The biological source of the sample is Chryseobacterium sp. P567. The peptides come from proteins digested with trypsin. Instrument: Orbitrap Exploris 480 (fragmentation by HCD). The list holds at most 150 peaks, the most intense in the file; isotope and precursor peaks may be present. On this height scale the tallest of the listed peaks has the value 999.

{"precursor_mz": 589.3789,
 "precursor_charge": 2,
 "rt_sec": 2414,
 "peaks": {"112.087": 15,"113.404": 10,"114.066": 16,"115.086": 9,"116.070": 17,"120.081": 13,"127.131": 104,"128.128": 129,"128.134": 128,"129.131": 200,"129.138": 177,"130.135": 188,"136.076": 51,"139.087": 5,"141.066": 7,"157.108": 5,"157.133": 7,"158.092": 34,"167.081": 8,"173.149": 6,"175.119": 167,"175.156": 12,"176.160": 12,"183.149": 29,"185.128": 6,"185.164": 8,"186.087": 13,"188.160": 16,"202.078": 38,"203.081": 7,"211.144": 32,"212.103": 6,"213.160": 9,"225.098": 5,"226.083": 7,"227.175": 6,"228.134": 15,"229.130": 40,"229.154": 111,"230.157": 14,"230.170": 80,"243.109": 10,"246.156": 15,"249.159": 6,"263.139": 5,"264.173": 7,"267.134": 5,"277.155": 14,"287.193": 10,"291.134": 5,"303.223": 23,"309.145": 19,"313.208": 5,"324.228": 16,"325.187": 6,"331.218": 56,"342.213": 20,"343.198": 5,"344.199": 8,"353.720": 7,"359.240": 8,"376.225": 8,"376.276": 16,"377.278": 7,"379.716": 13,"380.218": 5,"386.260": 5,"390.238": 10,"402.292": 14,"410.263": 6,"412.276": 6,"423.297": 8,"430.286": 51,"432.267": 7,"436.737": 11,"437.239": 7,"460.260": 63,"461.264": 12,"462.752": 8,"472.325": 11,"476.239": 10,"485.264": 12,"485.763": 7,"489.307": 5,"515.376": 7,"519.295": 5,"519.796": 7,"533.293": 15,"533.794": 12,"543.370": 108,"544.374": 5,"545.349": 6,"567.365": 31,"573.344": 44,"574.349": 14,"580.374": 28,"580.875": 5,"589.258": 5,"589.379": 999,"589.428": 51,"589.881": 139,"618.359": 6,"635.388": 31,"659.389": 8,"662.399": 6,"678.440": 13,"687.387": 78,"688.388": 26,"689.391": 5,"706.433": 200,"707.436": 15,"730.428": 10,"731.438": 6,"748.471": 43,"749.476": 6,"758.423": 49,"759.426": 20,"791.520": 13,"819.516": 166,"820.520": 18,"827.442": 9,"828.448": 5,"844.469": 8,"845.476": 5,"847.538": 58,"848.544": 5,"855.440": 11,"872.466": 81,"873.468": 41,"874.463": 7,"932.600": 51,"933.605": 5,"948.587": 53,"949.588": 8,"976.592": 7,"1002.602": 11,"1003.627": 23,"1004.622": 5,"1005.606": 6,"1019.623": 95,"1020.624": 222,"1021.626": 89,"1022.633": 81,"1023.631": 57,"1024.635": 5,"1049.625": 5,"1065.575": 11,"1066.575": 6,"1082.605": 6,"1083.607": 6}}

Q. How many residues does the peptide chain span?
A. 8 residues in total.

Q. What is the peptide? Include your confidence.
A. (+229.16)-TVLYLLAR
Posterior probability: 99%
Next best: none in contention

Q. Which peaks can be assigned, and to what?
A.
immonium R-NH3: 112.09
tag reporter: 127.13
tag reporter: 128.13
tag reporter: 128.13
tag reporter: 129.13
tag reporter: 129.14
tag reporter: 130.14
immonium Y: 136.08
y1-H2O: 157.11
int LA-CO: 157.13
y1-NH3: 158.09
y1: 175.12
int LA: 185.13
int VL-CO: 185.16
int VL: 213.16
int LL: 227.18
y2-NH3: 229.13
tag ion: 230.17
y2: 246.16
int LY-CO: 249.16
int LY: 277.16
a1: 303.22
b1: 331.22
y3-NH3: 342.21
y3: 359.24
int VLY: 376.23
int LYL: 390.24
a2: 402.29
b2-H2O: 412.28
b2: 430.29
y4: 472.33
int VLYL: 489.31
a3: 515.38
b3: 543.37
b3 isotope: 544.37
precursor-H2O++: 580.37
precursor-H2O++ isotope: 580.88
precursor++: 589.38
precursor++ isotope: 589.88
y5-NH3: 618.36
y5: 635.39
a4: 678.44
b4: 706.43
b4 isotope: 707.44
y6: 748.47
y6 isotope: 749.48
a5: 791.52
b5: 819.52
b5 isotope: 820.52
y7: 847.54
y7 isotope: 848.54
b6: 932.60
b6 isotope: 933.61

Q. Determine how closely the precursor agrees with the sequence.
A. Using the theoretical m/z of 589.3789, one obtains an error of -0.1 ppm.